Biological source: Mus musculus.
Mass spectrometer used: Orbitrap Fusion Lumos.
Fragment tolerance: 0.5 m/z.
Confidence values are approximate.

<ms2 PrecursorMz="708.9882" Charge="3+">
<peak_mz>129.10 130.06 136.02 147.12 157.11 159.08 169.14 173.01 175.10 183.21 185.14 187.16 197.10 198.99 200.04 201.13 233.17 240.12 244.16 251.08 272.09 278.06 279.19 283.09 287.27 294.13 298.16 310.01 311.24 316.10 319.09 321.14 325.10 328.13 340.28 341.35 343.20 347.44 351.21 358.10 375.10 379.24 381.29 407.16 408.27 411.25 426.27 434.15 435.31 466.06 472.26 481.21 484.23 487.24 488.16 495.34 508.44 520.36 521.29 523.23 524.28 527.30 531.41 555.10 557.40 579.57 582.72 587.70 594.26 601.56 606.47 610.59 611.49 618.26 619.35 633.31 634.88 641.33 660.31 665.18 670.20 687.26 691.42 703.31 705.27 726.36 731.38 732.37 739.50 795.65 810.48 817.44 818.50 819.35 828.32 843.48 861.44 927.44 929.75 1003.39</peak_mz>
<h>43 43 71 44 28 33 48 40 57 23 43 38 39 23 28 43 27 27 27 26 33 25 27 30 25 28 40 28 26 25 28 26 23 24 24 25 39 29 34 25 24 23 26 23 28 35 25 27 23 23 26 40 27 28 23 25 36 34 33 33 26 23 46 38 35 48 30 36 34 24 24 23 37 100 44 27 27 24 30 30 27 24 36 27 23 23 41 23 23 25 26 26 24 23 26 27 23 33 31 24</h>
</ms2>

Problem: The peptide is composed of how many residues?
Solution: Residue count: 20.

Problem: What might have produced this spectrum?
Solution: CPAPPQVPNGVADGLDY(ph)GFK
ID confidence: confident, 99%

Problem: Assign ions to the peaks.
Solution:
  147.12 y1
  201.13 b2
  129.10 y1-H2O
  173.01 a2
  481.21 b10 2+
  611.49 y11 2+
  351.21 y3
  594.26 y4 or b6
  272.09 b3
  927.44 y17 2+
  582.72 y10 2+
  294.13 y2
  703.31 precursor-H2O 3+
  244.16 a3
  466.06 b5

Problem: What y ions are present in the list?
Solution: y1, y2, y3, y10, y11 and y17.

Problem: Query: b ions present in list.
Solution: b2, b3, b5 and b10.

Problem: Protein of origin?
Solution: Sushi, von Willebrand factor type A, EGF and pentraxin domain-containing protein 1 (Svep1, A2AVA0), residues 2888 to 2907.